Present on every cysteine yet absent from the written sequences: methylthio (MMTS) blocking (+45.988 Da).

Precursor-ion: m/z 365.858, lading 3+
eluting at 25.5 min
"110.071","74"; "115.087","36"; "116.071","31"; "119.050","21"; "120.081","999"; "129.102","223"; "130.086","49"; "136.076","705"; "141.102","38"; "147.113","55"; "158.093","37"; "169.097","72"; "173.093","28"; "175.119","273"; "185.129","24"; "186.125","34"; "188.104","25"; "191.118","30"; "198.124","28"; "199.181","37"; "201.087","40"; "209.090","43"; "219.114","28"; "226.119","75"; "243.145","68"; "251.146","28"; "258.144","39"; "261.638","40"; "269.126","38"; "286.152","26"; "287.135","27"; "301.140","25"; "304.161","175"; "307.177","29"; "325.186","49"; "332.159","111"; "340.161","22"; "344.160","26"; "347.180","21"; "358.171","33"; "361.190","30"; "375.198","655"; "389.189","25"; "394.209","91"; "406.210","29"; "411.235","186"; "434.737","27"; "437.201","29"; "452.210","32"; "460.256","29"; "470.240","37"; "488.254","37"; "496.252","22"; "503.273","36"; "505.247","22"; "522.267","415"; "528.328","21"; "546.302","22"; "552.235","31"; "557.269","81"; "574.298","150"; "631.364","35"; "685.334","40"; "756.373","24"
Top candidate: NKPAYFAER [99%]
Backbone bonds with an ion: 7 of 8
Protein's organism: Rattus norvegicus
Observed mass: 1094.552 Da
Order not fixed by the main ion series: N1-K2
Peak annotations:
immonium F: 120.081
immonium Y: 136.076
y(3): 375.198
y(4): 522.267
y(1): 175.119
b(4): 411.235
y(2): 304.161
b(5): 574.298
internal PAY: 332.159
b(4)-NH3: 394.209
b(5)-NH3: 557.269
b(2)-NH3: 226.119
internal PA: 169.097
b(2): 243.145
y(4)++: 261.638
y(5): 685.334
internal AE: 201.087
internal PA-CO: 141.102
y(1)-NH3: 158.093
y(3)-NH3: 358.171
internal FA-CO: 191.118
b(6)++: 361.190
internal KPAY: 460.256
internal AE-CO: 173.093
internal FA: 219.114
y(2)-NH3: 287.135
y(2)-H2O: 286.152
y(3)++: 188.104
y(6): 756.373
y(4)-NH3: 505.247
a(5): 546.302

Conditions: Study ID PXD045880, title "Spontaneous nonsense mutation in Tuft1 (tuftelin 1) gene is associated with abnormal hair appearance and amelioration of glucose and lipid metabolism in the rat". This sample is of Rattus norvegicus origin. Conditions of this sample: strain: BXH6 recombinant inbred; material: liver; genotype: wild type. The protease used was trypsin. Instrument: Orbitrap Exploris 480 (fragmentation by HCD).